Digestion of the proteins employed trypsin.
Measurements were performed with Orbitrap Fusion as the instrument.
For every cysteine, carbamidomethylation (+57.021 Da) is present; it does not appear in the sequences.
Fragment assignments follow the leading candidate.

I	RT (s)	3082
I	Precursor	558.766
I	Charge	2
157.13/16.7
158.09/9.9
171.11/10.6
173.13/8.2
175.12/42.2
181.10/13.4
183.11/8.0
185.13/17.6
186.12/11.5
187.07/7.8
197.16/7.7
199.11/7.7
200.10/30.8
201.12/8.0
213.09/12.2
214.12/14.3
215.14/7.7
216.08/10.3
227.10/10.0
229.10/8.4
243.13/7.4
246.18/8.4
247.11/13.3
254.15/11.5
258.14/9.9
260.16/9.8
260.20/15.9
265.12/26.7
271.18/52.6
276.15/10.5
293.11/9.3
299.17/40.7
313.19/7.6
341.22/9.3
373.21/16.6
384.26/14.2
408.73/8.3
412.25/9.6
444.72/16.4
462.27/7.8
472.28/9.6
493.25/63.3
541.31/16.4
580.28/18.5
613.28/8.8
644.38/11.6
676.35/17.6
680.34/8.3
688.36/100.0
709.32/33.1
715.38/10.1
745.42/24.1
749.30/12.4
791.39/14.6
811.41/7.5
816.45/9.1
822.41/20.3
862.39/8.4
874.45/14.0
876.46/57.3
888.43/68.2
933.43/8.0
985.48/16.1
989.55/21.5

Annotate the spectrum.
y2 = 276.15, y6 = 676.35, y7 = 791.39, y8 = 888.43, y8^2 = 444.72, y9 = 985.48, y9^2 = 493.25, b2 = 229.10, y2-H2O = 258.14

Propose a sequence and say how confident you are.
MPPDGTLEEK [confident]

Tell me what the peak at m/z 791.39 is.
The signal at m/z 791.39 is annotated y7: the last 7 residues (DGTLEEK), charge 1+.

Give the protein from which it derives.
gamma-glutamyl-gamma-aminobutyrate hydrolase (SPO2837, Q5LPL1, Ruegeria pomeroyi), residues 142 to 151.

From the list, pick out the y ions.
y2, y6, y7, y8 and y9.